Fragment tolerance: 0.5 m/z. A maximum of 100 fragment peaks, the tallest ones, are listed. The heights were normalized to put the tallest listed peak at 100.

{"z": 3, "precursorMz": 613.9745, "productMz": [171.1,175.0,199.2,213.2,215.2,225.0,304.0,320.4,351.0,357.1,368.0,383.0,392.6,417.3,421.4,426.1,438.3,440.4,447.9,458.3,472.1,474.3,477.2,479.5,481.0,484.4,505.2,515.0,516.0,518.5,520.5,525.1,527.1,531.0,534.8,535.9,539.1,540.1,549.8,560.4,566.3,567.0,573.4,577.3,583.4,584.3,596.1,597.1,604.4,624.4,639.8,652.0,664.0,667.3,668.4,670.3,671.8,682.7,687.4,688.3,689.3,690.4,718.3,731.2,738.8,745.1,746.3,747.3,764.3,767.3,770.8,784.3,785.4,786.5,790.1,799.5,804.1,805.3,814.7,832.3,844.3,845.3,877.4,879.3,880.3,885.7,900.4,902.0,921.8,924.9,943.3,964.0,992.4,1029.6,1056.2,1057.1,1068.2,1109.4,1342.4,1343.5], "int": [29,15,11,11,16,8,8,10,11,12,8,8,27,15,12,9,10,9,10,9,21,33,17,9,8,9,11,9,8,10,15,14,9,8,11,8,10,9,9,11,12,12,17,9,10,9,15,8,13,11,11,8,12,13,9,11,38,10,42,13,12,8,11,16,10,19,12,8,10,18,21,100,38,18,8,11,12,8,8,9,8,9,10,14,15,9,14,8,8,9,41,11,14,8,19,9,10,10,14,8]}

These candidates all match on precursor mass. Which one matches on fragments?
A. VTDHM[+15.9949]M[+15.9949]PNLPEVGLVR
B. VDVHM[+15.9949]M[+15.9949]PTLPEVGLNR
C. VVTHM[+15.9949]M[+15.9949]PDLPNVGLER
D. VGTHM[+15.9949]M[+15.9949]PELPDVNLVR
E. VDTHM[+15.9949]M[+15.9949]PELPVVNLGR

Best fit: C

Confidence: almost certain
Matched peaks:
175.0: y1
304.0: y2
417.3: y3
474.3: y4
573.4: y5
687.4: y6
784.3: y7
1109.4: y10
770.8: y13^2+
199.2: b2
731.2: b6
943.3: b8
472.1: b8^2+
577.3: b10^2+
670.3: y6-NH3
566.3: b5-H2O
171.1: a2
688.3: y6 M+1
785.4: y7 M+1